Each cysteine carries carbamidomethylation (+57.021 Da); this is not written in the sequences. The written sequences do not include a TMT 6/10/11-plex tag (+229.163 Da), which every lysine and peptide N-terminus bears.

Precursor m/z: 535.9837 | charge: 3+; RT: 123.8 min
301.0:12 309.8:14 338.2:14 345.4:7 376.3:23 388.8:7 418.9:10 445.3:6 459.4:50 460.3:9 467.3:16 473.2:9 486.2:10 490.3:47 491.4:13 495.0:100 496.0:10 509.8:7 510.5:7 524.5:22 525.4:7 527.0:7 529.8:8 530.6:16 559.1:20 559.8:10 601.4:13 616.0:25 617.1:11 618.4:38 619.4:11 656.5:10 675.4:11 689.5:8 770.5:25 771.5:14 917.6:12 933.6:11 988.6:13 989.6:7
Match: VDVINFAQNK
Certainty: almost certain
Formula: C67[13C]8H122N16[15N]2O20
Theoretical neutral mass: 1604.9292 Da
Mass error: +0.1 ppm
Share of listed intensity explained: 69%
Bond coverage: 6 of 9
Taxon: Homo sapiens
Stretches of unproven order: V1-I4
Annotated peaks: b7 2+ (495.0), b6 2+ (459.4), y2 (490.3), y3 (618.4), b5 (770.5), b9 2+ (616.0), y1 (376.3), b8 2+ (559.1), y3 2+ (309.8), b5 iso1 (771.5), b7 (988.6), y2 iso1 (491.4), y3-NH3 (601.4), b6 (917.6), y3 iso1 (619.4), y5 2+ (418.9), b4 (656.5), y4 (689.5), y4 2+ (345.4), b7 iso1 (989.6)

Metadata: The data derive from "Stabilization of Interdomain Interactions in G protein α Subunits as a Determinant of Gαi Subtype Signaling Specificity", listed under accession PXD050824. Sample source (organism): Homo sapiens. enzyme=trypsin. Acquisition details: instrument Orbitrap Fusion, fragmentation CID. Fragment masses are of low resolution, good to about 0.5 m/z.